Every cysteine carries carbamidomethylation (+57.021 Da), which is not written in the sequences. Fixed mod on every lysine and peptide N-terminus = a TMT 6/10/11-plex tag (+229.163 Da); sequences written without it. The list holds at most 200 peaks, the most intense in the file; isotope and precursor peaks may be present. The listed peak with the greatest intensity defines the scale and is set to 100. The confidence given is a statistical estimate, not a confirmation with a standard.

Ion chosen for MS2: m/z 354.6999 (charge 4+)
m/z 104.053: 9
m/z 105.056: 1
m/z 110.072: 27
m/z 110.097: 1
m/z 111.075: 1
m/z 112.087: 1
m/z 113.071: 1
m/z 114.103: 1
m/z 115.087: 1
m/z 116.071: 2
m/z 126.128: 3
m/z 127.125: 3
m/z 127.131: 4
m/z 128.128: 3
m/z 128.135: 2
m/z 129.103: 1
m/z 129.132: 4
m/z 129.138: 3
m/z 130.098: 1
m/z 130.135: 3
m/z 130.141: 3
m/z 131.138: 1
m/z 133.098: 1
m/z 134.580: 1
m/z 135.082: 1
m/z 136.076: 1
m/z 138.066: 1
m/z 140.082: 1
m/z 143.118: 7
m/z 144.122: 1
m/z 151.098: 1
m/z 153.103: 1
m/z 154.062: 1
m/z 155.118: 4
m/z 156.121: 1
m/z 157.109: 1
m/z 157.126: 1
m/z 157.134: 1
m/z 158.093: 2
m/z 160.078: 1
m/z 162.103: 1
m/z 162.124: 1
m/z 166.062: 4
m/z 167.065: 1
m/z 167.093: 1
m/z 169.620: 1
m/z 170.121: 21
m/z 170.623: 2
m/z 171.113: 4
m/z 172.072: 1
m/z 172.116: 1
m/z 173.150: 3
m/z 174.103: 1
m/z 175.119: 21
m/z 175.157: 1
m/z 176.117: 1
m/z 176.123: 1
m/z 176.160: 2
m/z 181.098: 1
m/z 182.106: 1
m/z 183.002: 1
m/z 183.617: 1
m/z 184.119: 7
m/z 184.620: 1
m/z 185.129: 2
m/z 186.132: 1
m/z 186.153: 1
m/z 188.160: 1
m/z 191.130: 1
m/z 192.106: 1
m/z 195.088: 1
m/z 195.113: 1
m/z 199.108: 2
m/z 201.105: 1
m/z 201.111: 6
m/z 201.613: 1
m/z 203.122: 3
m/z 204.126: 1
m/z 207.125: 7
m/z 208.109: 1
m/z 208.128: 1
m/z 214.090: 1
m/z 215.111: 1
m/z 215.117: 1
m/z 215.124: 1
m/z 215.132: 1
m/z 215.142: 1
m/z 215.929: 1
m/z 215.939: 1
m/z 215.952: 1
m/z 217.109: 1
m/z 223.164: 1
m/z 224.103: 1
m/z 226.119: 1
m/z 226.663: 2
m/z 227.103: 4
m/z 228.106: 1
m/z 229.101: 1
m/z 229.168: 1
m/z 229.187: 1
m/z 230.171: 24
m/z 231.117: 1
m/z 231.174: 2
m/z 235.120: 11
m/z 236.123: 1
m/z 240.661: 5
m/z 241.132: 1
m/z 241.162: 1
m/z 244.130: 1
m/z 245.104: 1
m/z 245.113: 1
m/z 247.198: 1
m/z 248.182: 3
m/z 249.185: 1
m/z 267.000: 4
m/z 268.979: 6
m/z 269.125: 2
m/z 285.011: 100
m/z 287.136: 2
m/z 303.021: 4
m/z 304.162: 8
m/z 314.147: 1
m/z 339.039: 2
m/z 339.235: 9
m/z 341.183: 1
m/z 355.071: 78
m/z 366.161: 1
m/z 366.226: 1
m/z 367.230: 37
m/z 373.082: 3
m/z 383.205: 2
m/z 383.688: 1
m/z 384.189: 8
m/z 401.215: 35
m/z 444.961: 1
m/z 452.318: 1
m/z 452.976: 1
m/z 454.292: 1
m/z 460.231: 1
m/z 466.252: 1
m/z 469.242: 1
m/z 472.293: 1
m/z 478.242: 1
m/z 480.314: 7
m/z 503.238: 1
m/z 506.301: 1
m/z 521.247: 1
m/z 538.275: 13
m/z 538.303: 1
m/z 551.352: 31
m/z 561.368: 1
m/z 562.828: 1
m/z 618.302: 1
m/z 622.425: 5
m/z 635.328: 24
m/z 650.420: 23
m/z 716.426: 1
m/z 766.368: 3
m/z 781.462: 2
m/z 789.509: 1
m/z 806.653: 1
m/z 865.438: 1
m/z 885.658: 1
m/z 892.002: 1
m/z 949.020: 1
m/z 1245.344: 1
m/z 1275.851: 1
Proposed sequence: HLAVMPHPER
Confidence in the match: 99%
Modifications: only the fixed ones
Formula: C60[13C]4H103N18[15N]O15S
Explained intensity: 59%
Bond coverage: 9 of 9
From protein: Phosphoribosylformylglycinamidine synthase (PFAS, O15067)
Species: Homo sapiens
Measured neutral mass: 1414.770 Da
Stretches of unproven order: none
Matched peaks:
175.119	y1
304.162	y2
401.215	y3
201.111	y3²⁺
538.275	y4
635.328	y5
766.368	y6
383.688	y6²⁺
865.438	y7
367.230	b1
184.119	b1²⁺
480.314	b2
240.661	b2²⁺
551.352	b3
650.420	b4
781.462	b5
157.109	y1-H2O
158.093	y1-NH3
287.136	y2-NH3
383.205	y3-H2O
384.189	y3-NH3
192.106	y3-H2O²⁺
521.247	y4-NH3
618.302	y5-NH3
460.231	y8-NH3²⁺
339.235	a1
452.318	a2
622.425	a4
143.118	internal AV-CO
157.134	internal LA-CO
171.113	internal AV
185.129	internal LA
199.108	internal PE-CO
201.105	internal MP-CO
203.122	internal VM-CO
207.125	internal PH-CO
227.103	internal PE
229.101	internal MP
231.117	internal VM
235.120	internal PH
366.161	internal MPH
104.053	imm. M
110.072	imm. H
112.087	imm. R-NH3
230.171	cleaved tag
126.128	tag reporter
127.125	tag reporter
127.131	tag reporter
128.128	tag reporter
128.135	tag reporter
129.132	tag reporter
129.138	tag reporter
130.135	tag reporter
130.141	tag reporter
131.138	tag reporter
105.056	imm. M+i
111.075	imm. H+i
144.122	internal AV-CO+i
172.116	internal AV+i
176.123	y1+i
184.620	b1²⁺+i
186.132	internal LA+i
201.613	y3²⁺+i
204.126	internal VM-CO+i
208.128	internal PH-CO+i
228.106	internal PE+i
231.174	cleaved tag+i
236.123	internal PH+i
241.162	b2²⁺+i

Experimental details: Sample organism: Homo sapiens. Conditions of this sample: strain: iPSC line with NKX2-1 GFP and SFTPC tdTomato reporters; material: iPSC-derived alveolar epithelial type 2 cells; genotype: doxycycline-inducible KRAS G12D in AAVS1; extract: whole proteome; tmt mix: doxycycline vs vehicle. Protein digestion was performed with trypsin. Instrument for these spectra: Q Exactive HF-X. Fragments with a clear isotope pattern were recalculated as singly charged ions.